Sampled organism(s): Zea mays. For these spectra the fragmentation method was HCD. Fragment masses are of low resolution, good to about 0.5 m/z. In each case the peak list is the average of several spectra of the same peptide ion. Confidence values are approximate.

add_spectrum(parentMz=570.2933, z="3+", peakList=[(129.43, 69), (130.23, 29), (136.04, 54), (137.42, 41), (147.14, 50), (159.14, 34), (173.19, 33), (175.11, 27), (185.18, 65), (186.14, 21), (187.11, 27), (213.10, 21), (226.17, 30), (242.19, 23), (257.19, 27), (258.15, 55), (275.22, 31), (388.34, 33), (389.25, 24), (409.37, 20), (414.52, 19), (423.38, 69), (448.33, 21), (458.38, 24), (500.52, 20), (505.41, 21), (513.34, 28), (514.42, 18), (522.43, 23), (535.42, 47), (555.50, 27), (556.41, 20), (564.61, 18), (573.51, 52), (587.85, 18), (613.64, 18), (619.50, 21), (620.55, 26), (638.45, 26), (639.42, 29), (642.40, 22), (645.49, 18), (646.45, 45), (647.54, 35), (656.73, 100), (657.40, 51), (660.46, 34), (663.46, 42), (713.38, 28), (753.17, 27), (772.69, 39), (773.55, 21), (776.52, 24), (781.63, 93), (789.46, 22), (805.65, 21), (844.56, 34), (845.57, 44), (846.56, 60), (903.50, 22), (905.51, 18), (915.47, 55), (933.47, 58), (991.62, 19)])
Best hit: FGSRPDEGSLQFLQK
How sure: secure, 99%
Could also be: -
Mods: none | Molecular formula: C76H117N21O24 | Theoretical neutral mass: 1707.8580 Da | Explained intensity: 32%
Peak annotations: 147.14 -> y1 +K | 275.22 -> y2 +Q | 388.34 -> y3 +L | 535.42 -> y4 +F | 663.46 -> y5 +Q | 776.52 -> y6 +L | 753.17 -> y13++ | 781.63 -> y14++ +G | 448.33 -> b4 | 660.46 -> b6 +PD | 789.46 -> b7 +E | 933.47 -> b9 +GS | 587.85 -> b11++ +LQ | 257.19 -> y2-H2O | 645.49 -> y5-H2O | 187.11 -> b2-H2O | 642.40 -> b6-H2O | 458.38 -> b9-H2O++ | 846.56 -> b8 or y7-NH3 | 564.61 -> parent-H2O+++